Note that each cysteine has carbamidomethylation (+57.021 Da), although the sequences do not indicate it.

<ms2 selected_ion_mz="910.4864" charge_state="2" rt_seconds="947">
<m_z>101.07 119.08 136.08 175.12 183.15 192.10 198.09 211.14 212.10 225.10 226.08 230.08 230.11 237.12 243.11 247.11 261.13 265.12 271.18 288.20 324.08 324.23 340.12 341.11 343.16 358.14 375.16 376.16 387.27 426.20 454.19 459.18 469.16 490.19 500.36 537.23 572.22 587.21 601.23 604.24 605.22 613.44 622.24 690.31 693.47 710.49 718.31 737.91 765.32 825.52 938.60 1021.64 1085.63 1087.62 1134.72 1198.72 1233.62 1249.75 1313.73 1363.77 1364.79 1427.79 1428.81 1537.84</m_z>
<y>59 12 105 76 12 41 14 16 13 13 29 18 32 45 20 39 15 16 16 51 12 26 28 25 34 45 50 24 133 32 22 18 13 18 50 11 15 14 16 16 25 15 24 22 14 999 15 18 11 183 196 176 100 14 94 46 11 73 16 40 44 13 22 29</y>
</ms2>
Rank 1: YTQNDLM[Oxidation]IDPLIVLR, 99%
Mods: oxidation on M7
Elemental formula: C81H134N20O25S
Calculated mass: 1818.9550 Da
Precursor error: +1.8 ppm
Matched intensity: 86%
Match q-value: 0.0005
Precursor neutral mass: 1818.958 Da
Residues the ladder does not order: Y1-T2
Ion assignments: 175.12 -> y1; 288.20 -> y2; 387.27 -> y3; 500.36 -> y4; 613.44 -> y5; 710.49 -> y6; 825.52 -> y7; 938.60 -> y8; 1085.63 -> y9; 1198.72 -> y10; 1313.73 -> y11; 1427.79 -> y12; 265.12 -> b2; 622.24 -> b5; 271.18 -> y2-17; 693.47 -> y6-17; 1021.64 -> y9-64; 1134.72 -> y10-64; 1249.75 -> y11-64; 1537.84 -> y13-18; 247.11 -> b2-18; 375.16 -> b3-18; 376.16 -> b3-17; 490.19 -> b4-17; 604.24 -> b5-18; 605.22 -> b5-17; 718.31 -> b6-17; 237.12 -> a2; 183.15 -> internal PL-28; 211.14 -> internal PL; 212.10 -> internal TQ-18; 230.08 -> internal ND; 230.11 -> internal TQ; 243.11 -> internal QN; 261.13 -> internal LM[Oxidation]; 324.23 -> internal PLI; 343.16 -> internal NDL; 358.14 -> internal QND; 101.07 -> immonium Q; 136.08 -> immonium Y

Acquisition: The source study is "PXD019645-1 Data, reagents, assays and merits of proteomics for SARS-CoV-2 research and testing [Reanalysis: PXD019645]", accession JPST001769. The proteins were cleaved with trypsin. Acquisition instrument: Orbitrap Fusion Lumos.